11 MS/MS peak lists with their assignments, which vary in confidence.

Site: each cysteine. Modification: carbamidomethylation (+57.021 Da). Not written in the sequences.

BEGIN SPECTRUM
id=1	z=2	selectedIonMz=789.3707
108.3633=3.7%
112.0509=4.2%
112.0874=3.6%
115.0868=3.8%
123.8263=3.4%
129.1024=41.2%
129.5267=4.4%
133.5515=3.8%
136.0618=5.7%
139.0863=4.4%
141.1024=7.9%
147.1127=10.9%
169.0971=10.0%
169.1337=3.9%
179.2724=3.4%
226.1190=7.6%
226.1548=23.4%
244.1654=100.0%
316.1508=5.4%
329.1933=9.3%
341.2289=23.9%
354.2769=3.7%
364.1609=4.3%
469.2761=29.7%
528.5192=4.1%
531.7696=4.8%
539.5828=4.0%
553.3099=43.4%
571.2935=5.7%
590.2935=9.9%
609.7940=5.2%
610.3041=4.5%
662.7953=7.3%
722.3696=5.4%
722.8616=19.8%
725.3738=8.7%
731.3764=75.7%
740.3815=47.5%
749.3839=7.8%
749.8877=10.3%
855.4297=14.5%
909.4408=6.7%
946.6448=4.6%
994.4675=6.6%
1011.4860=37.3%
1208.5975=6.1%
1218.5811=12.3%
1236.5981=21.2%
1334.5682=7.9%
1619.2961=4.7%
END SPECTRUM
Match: not identified

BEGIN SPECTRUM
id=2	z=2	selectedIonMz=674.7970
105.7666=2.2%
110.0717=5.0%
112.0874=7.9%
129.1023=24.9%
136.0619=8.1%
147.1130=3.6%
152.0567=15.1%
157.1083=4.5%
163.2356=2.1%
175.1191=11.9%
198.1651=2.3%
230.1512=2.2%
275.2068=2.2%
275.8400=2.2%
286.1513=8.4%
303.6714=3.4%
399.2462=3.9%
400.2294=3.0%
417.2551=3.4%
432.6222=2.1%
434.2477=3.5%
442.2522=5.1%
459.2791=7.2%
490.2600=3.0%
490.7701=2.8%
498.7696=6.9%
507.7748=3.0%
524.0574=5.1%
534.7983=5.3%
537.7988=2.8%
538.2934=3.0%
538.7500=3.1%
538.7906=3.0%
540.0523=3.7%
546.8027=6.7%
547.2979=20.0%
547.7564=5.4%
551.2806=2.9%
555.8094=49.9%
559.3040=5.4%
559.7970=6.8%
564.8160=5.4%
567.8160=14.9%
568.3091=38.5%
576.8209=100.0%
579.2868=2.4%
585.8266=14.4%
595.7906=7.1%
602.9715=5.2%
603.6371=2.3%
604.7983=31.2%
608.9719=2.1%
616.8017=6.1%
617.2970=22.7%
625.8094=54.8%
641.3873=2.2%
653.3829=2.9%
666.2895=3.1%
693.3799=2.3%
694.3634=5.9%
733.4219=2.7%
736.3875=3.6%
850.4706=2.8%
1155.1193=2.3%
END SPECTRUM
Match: no reliable match

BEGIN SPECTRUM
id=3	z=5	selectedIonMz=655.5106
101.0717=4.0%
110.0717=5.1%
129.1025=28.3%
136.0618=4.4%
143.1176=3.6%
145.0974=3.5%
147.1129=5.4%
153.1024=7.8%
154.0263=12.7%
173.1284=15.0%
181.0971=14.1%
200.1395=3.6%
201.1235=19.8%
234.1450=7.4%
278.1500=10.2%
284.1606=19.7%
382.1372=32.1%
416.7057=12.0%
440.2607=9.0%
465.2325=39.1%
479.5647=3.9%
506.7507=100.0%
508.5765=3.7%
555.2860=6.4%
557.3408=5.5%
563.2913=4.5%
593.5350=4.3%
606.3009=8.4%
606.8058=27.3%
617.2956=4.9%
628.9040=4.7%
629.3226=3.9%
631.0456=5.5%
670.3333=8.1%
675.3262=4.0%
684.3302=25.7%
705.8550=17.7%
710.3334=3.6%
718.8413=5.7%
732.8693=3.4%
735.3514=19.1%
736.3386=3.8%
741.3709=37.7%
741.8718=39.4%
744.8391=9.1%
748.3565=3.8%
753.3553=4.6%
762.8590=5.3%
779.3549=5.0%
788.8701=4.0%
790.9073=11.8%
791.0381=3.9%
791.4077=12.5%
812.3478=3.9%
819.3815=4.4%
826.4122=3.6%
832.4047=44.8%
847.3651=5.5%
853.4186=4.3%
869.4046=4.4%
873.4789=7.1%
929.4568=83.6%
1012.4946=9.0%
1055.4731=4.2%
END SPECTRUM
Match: no peptide assigned

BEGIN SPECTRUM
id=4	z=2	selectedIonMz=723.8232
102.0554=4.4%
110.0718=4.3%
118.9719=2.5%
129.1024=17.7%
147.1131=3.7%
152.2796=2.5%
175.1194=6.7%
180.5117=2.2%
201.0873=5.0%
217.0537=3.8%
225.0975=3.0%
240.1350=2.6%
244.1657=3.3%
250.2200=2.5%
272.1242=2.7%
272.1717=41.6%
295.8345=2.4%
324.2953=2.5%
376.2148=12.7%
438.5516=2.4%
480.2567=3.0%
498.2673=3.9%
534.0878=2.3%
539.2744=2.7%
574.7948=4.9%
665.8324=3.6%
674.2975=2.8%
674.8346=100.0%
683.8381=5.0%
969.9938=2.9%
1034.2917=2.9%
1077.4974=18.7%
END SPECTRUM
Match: no peptide assigned

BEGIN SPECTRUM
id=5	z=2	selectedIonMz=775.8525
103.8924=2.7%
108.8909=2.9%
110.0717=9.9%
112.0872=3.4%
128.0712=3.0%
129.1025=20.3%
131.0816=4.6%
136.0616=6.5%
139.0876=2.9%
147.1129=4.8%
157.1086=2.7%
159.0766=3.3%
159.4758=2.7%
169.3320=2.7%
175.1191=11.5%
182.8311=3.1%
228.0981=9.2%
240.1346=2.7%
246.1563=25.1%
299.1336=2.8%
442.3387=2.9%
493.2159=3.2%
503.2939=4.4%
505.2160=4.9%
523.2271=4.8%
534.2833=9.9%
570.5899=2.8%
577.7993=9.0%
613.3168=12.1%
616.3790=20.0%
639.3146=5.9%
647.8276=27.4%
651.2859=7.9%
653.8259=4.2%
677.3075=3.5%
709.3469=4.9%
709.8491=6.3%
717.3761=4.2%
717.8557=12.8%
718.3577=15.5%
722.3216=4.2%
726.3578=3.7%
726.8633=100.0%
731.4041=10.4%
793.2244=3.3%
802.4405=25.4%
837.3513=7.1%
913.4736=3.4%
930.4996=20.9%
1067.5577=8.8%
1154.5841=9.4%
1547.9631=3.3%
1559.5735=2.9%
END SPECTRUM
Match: SAS[Phospho]ASHQADIKEAR
Probability correct: 98%
Peaks accounted for:
m/z 175.1191: y(1)
m/z 246.1563: y(2)
m/z 503.2939: y(4)
m/z 616.3790: y(5)
m/z 731.4041: y(6)
m/z 802.4405: y(7)
m/z 930.4996: y(8)
m/z 1067.5577: y(9)
m/z 534.2833: y(9)++
m/z 1154.5841: y(10)
m/z 577.7993: y(10)++
m/z 613.3168: y(11)++
m/z 159.0766: b(2)
m/z 157.1086: y(1)-H2O
m/z 913.4736: y(8)-NH3
m/z 647.8276: y(12)-H3PO4++
m/z 228.0981: b(3)-H3PO4
m/z 299.1336: b(4)-H3PO4
m/z 523.2271: b(6)-H3PO4
m/z 651.2859: b(7)-H3PO4
m/z 722.3216: b(8)-H3PO4
m/z 837.3513: b(9)-H3PO4
m/z 131.0816: a(2)
m/z 726.8633: precursor-H3PO4++
m/z 110.0717: imm H
m/z 112.0872: imm R-NH3

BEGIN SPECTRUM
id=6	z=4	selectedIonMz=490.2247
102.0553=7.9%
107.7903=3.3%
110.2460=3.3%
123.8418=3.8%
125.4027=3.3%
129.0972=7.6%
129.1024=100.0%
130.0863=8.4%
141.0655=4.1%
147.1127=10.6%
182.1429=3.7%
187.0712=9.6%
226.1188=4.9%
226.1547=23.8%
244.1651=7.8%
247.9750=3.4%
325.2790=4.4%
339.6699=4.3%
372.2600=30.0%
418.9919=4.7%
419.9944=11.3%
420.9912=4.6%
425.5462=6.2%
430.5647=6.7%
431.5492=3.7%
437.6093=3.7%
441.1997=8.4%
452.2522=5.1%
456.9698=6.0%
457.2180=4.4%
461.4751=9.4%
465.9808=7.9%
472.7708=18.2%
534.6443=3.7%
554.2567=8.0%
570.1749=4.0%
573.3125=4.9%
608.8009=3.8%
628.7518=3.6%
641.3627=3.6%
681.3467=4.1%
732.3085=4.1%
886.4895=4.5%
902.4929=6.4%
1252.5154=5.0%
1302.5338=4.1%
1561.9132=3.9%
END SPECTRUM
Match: unknown

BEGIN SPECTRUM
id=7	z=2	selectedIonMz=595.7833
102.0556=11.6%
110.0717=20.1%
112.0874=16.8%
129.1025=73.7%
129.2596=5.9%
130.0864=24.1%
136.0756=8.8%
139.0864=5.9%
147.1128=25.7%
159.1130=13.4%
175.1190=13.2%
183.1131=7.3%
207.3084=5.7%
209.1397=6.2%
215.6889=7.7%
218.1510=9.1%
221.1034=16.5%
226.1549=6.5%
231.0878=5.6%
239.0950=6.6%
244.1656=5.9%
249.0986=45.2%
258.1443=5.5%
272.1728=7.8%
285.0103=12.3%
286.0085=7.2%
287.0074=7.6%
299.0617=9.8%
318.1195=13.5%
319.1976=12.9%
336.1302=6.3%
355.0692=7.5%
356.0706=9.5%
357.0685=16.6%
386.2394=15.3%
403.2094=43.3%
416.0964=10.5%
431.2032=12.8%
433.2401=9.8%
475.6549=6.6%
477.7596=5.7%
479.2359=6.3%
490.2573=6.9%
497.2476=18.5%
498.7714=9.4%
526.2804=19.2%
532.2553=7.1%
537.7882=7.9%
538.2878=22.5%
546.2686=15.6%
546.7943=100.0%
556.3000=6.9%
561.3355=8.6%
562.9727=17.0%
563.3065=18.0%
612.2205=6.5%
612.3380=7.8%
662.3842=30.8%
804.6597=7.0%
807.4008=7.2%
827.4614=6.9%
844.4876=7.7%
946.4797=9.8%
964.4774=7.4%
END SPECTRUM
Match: not identified

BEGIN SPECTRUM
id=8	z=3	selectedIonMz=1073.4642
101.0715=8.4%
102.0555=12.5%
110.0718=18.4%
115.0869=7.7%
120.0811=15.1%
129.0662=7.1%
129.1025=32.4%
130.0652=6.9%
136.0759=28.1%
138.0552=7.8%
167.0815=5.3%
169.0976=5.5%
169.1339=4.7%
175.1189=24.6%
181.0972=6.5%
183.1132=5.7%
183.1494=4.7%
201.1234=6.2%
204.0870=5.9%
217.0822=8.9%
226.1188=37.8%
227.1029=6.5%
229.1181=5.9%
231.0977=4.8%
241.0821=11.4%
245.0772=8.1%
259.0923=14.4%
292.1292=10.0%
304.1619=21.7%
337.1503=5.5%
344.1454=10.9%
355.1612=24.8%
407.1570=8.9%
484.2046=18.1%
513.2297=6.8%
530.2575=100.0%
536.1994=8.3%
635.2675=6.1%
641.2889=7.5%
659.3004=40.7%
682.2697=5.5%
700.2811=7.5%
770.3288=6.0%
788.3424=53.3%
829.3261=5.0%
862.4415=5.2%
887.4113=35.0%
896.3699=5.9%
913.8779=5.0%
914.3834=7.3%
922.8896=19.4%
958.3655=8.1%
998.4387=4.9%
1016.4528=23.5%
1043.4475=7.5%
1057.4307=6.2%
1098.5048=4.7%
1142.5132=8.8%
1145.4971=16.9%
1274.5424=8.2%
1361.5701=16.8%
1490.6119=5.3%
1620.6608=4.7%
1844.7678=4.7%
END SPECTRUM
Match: not identified

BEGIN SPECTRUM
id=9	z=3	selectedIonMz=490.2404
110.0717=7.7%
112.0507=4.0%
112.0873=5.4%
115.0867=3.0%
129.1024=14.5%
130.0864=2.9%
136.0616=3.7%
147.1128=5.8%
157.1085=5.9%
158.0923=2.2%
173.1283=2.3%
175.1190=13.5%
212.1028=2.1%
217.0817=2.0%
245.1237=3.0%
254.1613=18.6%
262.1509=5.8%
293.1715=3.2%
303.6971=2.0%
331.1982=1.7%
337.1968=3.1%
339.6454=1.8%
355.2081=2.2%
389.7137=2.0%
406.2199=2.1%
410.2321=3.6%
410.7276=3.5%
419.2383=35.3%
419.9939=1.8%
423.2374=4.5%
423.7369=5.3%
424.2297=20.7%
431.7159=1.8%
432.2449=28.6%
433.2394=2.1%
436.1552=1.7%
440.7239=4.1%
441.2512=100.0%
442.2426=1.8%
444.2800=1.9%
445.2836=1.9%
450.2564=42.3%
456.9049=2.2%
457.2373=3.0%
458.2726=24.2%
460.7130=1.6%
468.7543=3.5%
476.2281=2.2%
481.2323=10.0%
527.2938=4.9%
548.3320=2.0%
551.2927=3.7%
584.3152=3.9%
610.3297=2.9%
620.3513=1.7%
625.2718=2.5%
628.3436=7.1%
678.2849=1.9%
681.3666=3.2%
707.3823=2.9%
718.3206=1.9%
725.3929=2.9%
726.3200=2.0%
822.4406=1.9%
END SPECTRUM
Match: no reliable match

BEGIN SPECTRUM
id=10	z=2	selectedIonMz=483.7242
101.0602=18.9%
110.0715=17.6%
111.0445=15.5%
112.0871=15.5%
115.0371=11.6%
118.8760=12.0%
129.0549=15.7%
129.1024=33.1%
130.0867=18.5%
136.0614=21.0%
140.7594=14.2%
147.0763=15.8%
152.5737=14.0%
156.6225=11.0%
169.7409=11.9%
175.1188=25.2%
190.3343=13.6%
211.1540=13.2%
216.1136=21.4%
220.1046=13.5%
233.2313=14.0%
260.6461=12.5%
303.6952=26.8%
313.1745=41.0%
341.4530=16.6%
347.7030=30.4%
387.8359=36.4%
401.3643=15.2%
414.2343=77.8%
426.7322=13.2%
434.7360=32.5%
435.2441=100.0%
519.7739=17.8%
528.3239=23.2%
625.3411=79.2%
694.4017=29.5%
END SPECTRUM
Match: not identified

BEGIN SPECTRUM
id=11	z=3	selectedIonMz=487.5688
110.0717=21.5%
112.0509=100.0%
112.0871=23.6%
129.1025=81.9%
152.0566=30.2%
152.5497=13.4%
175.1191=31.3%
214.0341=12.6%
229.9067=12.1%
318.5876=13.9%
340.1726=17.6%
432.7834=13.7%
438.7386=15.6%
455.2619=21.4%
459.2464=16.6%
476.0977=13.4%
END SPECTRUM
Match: unknown

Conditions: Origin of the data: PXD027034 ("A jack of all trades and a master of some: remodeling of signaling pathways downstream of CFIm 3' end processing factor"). Sample origin: Homo sapiens. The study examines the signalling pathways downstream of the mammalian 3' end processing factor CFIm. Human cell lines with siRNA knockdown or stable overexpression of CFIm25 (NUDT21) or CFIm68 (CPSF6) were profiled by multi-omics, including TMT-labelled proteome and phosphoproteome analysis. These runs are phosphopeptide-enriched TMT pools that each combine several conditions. The measurements were made on Q Exactive HF.